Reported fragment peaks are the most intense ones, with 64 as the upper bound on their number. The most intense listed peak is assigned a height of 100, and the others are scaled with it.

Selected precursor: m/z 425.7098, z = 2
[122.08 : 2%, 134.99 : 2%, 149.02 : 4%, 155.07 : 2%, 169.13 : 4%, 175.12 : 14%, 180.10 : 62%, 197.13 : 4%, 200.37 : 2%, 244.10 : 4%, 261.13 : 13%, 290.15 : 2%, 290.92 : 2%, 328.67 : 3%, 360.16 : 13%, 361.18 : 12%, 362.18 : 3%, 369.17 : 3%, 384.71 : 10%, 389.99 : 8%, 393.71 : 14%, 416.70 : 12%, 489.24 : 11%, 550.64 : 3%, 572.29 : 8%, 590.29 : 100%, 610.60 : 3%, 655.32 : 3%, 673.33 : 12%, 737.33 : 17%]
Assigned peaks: {"590.29": "y5", "737.33": "y6", "175.12": "y1", "393.71": "prec-CH4SO^2+", "261.13": "b2", "360.16": "y6-H2O^2+", "673.33": "y6-CH4SO", "416.70": "prec-H2O^2+", "361.18": "y3", "489.24": "y4", "572.29": "y5-H2O", "197.13": "b2-CH4SO", "362.18": "b3", "369.17": "y6^2+", "290.15": "y2"}
Top hit: LM(ox)TQADR
Est. probability: 0.99
Modifications: oxidation on M2
Calculated monoisotopic mass: 849.4015 Da
Share of listed intensity explained: 68%
Cleavages seen: 6 of 6
From protein: Myosin regulatory light chain 10 (MYL10, Q9BUA6)
Protein positions: 183-189
Species: Homo sapiens
Measured neutral mass: 849.405 Da
Residues whose order the peaks leave open: none

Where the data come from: The sample comes from Homo sapiens. enzyme=trypsin. The peptide ions were fragmented by HCD.